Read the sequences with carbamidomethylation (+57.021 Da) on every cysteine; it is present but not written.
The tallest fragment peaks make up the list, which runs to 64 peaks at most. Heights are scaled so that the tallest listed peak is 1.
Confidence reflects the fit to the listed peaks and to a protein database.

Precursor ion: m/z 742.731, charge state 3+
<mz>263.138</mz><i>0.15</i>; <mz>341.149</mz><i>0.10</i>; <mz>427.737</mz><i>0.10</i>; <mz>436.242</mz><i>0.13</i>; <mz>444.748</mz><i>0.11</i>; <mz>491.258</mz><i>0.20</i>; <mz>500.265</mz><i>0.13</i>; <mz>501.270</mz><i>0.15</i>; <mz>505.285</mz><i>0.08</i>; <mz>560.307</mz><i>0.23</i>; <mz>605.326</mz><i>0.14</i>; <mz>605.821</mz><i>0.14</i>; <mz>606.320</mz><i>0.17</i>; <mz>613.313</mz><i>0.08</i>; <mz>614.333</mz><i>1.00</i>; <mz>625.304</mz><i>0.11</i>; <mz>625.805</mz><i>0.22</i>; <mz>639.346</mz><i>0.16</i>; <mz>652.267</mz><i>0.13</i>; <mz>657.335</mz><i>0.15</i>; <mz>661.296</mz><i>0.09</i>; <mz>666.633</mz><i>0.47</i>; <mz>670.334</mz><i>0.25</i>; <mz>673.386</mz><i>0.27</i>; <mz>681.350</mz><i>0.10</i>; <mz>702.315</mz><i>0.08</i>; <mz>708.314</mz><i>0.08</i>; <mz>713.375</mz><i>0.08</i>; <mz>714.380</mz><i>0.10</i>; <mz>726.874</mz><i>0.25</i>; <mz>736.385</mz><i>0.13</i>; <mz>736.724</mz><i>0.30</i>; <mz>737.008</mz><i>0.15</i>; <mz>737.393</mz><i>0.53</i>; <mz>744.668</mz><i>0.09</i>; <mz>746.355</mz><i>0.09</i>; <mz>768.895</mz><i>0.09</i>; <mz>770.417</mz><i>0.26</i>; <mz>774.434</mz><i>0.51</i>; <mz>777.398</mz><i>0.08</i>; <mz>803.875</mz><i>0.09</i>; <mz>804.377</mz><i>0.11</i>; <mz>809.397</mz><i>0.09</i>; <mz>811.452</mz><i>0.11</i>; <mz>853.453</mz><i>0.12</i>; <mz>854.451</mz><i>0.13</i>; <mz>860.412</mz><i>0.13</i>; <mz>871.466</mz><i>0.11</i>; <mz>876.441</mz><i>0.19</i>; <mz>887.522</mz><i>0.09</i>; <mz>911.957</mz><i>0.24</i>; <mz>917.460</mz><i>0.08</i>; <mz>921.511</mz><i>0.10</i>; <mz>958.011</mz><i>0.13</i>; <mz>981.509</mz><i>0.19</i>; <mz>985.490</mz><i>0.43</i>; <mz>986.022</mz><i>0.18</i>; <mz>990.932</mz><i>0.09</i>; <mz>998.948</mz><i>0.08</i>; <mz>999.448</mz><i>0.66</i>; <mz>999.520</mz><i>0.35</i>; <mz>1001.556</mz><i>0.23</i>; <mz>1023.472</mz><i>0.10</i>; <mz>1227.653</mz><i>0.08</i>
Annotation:
| m/z | ion |
|---|---|
| 560.307 | y5 |
| 673.386 | y6 +L |
| 774.434 | y7 +T |
| 887.522 | y8 +L |
| 1001.556 | y9 +N |
| 1227.653 | y11 +PE |
| 614.333 | y11²⁺ |
| 657.335 | b6 |
| 770.417 | b7 +L |
| 871.466 | b8 +T |
| 999.520 | b9 +Q |
| 500.265 | b9²⁺ |
| 613.313 | b11²⁺ +PE |
| 670.334 | b12²⁺ +N |
| 726.874 | b13²⁺ +L |
| 777.398 | b14²⁺ +T |
| 605.326 | y11-H2O²⁺ |
| 605.821 | y11-NH3²⁺ |
| 853.453 | b8-H2O |
| 981.509 | b9-H2O |
| 491.258 | b9-H2O²⁺ |
| 736.724 | prec-H2O³⁺ |
| 606.320 | y11-NH3²⁺ 13C |
| 854.451 | b8-H2O 13C |
Proposed sequence: YGIHSVLTQPENLTLDAINK
Reliability: 0.90
Mods: none; Molecular formula: C99H160N26O32; Theoretical neutral mass: 2225.1692 Da; Share of listed intensity explained: 46%; Cleavages seen: 9 of 19; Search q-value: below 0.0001; Neutral mass: 2225.171 Da

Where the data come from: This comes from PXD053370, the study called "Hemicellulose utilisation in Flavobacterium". The sample was obtained from Flavobacterium sp. F52. Experimental condition: strain: DSM2064 (UW101); material: whole cells; medium: minimal A medium with xyloglucan. The proteins were cleaved with trypsin. Acquisition was done on Orbitrap Fusion.